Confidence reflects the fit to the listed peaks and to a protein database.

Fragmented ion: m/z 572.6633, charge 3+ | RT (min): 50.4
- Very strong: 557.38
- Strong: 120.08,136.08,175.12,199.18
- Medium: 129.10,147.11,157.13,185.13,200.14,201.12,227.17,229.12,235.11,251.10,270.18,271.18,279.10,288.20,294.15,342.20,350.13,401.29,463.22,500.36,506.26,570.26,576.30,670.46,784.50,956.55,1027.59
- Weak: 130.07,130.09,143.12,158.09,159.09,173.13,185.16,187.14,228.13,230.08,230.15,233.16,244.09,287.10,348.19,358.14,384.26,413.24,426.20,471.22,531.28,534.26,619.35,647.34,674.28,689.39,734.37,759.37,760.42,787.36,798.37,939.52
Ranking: {"LLDYALAGDNIGVLLR": 0.99}
Mods: none | Elemental formula: C78H130N20O23 | Precursor error: +3.7 ppm | Intensity explained: 74% | Bond coverage: 12 of 15 | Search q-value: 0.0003 | Neutral mass: 1714.968 Da | Stretches of unproven order: Y4-A5, G8-D9
Fragment matches:
175.12: y(1)
288.20: y(2)
401.29: y(3)
500.36: y(4)
557.38: y(5)
670.46: y(6)
784.50: y(7)
956.55: y(9)
1027.59: y(10)
227.17: b(2)
342.20: b(3)
576.30: b(5)
689.39: b(6)
760.42: b(7)
158.09: y(1)-NH3
271.18: y(2)-NH3
384.26: y(3)-NH3
939.52: y(9)-NH3
199.18: a(2)
157.13: int. AL-CO
185.13: int. AL
200.14: int. NI-CO
201.12: int. LD-CO
228.13: int. NI
229.12: int. LD
230.08: int. DN
235.11: int. YA
244.09: int. AGD
251.10: int. DY-CO
270.18: int. IGV
279.10: int. DY
287.10: int. GDN
348.19: int. YAL
350.13: int. DYA
358.14: int. AGDN
463.22: int. LDYA
136.08: immonium Y

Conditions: Enzymatic digestion was performed using trypsin. Instrument: Q Exactive (fragmentation by HCD).